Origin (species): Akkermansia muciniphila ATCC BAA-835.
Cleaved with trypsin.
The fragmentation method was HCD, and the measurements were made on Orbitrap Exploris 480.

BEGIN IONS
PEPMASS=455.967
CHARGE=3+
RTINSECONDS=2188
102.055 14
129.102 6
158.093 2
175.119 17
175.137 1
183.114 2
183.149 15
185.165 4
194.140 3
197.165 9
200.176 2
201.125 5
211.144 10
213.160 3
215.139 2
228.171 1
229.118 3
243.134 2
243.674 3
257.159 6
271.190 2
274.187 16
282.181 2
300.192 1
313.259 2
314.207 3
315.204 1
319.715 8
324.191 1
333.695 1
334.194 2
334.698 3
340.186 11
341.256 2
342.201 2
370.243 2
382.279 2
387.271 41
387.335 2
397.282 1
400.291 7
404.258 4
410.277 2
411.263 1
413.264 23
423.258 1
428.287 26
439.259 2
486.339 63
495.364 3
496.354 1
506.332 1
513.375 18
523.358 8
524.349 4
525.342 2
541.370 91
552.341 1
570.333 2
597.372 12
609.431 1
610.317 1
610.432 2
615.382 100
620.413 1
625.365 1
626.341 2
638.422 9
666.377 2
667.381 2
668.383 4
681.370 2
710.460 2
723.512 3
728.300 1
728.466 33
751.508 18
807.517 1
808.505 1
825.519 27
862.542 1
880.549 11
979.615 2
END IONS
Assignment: KVSILPLEVIVR, probability 0.99
Mods: none
Theoretical neutral mass: 1364.8755 Da
Matched intensity: 89%
Observed mass: 1364.879 Da
Peak annotations: y1 (175.119), y2 (274.187), y3 (387.271), y3^2 (194.140), y4 (486.339), y4^2 (243.674), y5 (615.382), y6 (728.466), y7 (825.519), y7^2 (413.264), b2 (228.171), b3 (315.204), b4 (428.287), b5 (541.370), b5^2 (271.190), b6 (638.422), b6^2 (319.715), b7 (751.508), b8 (880.549), b9 (979.615), y1-17 (158.093), y2-17 (257.159), y3-17 (370.243), y5-18 (597.372), y6-18 (710.460), y7-18^2 (404.258), b2-17 (211.144), b4-18 (410.277), b4-17 (411.263), b5-18 (523.358), b5-17 (524.349), b6-18 (620.413), b8-18 (862.542), a2 (200.176), a4 (400.291), a5 (513.375), a6 (610.432), a7 (723.512), int SI-18 (183.114), int VI-28 (185.165), int SI (201.125), int VI (213.160), int LE-28 (215.139), int EV (229.118), int LE (243.134), int VSI-18 (282.181), int VSI (300.192), int SIL (314.207), int LEV-18 (324.191), int PLE (340.186), int LEV (342.201), int PLEVI (552.341), imm E (102.055)